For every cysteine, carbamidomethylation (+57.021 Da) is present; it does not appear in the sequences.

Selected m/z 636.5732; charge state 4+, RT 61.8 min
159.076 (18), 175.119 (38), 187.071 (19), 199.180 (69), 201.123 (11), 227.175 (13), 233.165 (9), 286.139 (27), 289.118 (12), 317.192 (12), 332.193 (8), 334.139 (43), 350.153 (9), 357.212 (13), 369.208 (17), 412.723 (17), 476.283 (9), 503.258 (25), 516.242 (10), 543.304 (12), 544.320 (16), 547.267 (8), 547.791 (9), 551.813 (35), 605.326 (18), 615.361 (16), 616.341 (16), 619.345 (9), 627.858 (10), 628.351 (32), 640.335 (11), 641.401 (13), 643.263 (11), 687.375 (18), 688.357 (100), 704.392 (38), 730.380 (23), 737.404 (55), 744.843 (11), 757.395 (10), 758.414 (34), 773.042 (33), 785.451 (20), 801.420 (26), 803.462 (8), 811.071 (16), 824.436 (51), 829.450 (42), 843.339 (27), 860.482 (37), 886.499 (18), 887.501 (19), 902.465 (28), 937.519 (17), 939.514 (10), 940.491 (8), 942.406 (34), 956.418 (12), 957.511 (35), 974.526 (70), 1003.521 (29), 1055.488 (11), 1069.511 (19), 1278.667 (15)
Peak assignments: {"175.119": "y1", "317.192": "y3", "503.258": "y5", "616.341": "y6", "687.375": "y7", "758.414": "y8", "829.450": "y9", "957.511": "y10", "547.791": "y11++", "1278.667": "y13", "688.357": "y14++", "773.042": "y22+++", "227.175": "b2", "1069.511": "b9", "940.491": "y10-NH3", "199.180": "a2"}
Best hit: IICNRPDAEVPPSHQAAAIGEAAR
How sure: confident
Modified residues: only the fixed ones
Molecular formula: C107H175N35O35S
Calculated mass: 2542.2711 Da
Precursor mass error: -2.9 ppm
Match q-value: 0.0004
Source protein: Beta-lactamase hydrolase-like protein phosphatase-like domain-containing protein (SPO1027, Q5LUM6)
Residues: 32-55
Precursor neutral mass: 2542.264 Da
Looks chimeric with: IGDVTGSPVIQGK, charge 2, m/z 635.85; its peaks: b3 286.139, y3 332.193, y6 641.401, y8 785.451, y9 886.499, b10 939.514

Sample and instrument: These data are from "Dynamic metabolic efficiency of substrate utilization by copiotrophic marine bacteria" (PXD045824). The study covers Alteromonas macleodii and Ruegeria pomeroyi DSS-3. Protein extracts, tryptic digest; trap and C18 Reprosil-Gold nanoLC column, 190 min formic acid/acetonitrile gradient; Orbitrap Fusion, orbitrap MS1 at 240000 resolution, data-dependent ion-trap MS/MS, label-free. The sample: strain: DSS-3; material: cells; medium: acetate. Proteins were cut into peptides with trypsin. MS instrument: Orbitrap Fusion.